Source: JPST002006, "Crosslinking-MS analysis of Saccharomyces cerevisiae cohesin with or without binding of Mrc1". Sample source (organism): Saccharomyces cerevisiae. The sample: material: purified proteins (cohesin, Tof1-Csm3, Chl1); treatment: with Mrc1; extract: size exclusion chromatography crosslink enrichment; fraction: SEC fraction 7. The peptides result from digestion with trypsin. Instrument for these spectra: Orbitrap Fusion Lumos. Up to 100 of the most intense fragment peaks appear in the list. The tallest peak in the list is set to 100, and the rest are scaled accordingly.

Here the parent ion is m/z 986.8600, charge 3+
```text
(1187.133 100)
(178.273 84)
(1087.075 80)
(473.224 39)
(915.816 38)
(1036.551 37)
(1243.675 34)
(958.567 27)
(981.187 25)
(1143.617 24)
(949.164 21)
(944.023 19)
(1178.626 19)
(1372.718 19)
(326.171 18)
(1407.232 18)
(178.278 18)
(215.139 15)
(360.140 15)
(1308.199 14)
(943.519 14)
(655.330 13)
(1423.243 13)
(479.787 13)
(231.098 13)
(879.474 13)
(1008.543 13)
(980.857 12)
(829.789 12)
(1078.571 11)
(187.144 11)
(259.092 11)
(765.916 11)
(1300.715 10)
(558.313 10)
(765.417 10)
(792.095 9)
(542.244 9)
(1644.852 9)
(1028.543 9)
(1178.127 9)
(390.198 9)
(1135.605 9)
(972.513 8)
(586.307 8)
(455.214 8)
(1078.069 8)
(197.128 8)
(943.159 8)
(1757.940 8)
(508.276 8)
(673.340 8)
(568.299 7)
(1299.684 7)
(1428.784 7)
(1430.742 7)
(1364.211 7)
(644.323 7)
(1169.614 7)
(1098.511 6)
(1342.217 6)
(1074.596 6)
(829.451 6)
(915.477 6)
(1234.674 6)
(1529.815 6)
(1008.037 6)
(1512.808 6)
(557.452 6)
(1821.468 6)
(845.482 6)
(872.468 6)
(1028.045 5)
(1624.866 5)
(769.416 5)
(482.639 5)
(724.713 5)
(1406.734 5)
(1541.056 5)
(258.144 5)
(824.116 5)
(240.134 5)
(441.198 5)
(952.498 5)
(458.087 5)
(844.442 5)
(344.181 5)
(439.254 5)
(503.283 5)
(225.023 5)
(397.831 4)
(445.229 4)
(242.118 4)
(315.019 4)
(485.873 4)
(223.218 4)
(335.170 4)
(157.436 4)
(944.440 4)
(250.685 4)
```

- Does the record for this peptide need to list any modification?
  None to report.

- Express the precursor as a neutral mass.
  Mass (neutral) 2957.558 Da, computed as (m/z − 1.00728) × 3.

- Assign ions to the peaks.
  390.198 = y3 | 503.283 = y4 | 845.482 = y7 | 958.567 = y8 | 479.787 = y8²⁺ | 1300.715 = y11 | 1428.784 = y12 | 1529.815 = y13 | 765.417 = y13²⁺ | 1644.852 = y14 | 1757.940 = y15 | 879.474 = y15²⁺ | 943.519 = y16²⁺ | 1008.037 = y17²⁺ | 1036.551 = y18²⁺ | 1087.075 = y19²⁺ | 1143.617 = y20²⁺ | 1187.133 = y21²⁺ | 1243.675 = y22²⁺ | 1308.199 = y23²⁺ | 872.468 = y23³⁺ | 1372.718 = y24²⁺ | 915.477 = y24³⁺ | 1423.243 = y25²⁺ | 949.164 = y25³⁺ | 215.139 = b2 | 344.181 = b3 | 473.224 = b4 | 586.307 = b5 | 673.340 = b6 | 1135.605 = b20²⁺ | 1342.217 = b24²⁺ | 1406.734 = b25²⁺ | 258.144 = y2-H2O | 1028.045 = y18-NH3²⁺ | 1078.069 = y19-H2O²⁺ | 1078.571 = y19-NH3²⁺ | 1178.127 = y21-H2O²⁺ | 1178.626 = y21-NH3²⁺ | 1234.674 = y22-H2O²⁺ | 1299.684 = y23-NH3²⁺ | 1364.211 = y24-NH3²⁺ | 197.128 = b2-H2O | 326.171 = b3-H2O | 455.214 = b4-H2O | 568.299 = b5-H2O | 655.330 = b6-H2O | 187.144 = a2 | 445.229 = a4 | 558.313 = a5 | 980.857 = precursor-H2O³⁺ | 981.187 = precursor-NH3³⁺ | 231.098 = internal TE | 259.092 = internal EE | 360.140 = internal TEE | 765.916 = y13²⁺ iso1 | 944.023 = y16²⁺ iso1 | 1008.543 = y17²⁺ iso1 | 1028.543 = y18-NH3²⁺ iso1

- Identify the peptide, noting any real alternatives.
  #1 ITEELSITGEKLDTQLNDLRVSLNEK, very high, 99%